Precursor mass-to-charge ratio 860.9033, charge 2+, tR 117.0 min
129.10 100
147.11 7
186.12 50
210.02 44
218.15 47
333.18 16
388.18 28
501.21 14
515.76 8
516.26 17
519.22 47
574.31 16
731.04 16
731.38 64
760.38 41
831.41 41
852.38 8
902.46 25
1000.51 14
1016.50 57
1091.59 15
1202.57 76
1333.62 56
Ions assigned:
* 129.10 = y1-H2O
* 147.11 = y1
* 186.12 = int. GK
* 218.15 = y2
* 333.18 = y3
* 388.18 = b4
* 501.21 = b5-H2O
* 519.22 = b5
* 574.31 = y5
* 760.38 = y7
* 831.41 = y8
* 852.38 = parent-NH3^2+
* 902.46 = y9
* 1016.50 = y10
* 1202.57 = y11
* 1333.62 = y12
What it could be: {"DSGKMWNAAGELQDAK": "almost certain, 99%"}
Modified residues: none; Elemental formula: C72H113N21O26S; Monoisotopic mass: 1719.7886 Da; Intensity explained: 78%; Bond coverage: 10 of 15; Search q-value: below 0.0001; Protein match: Isocitrate dehydrogenase [NADP] (idh, Q88FS1); Species: Pseudomonas putida; Observed mass: 1719.792 Da; Order not fixed by the main ion series: D1-K4, G10-E11, L12-Q13

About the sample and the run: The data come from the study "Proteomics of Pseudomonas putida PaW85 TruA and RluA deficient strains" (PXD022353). The sample under study is from Pseudomonas putida KT2440. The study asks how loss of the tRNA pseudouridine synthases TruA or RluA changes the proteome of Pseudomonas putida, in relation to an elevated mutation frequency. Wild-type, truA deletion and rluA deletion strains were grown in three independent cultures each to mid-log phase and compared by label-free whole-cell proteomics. The protease used was trypsin. Data acquired on LTQ Orbitrap XL.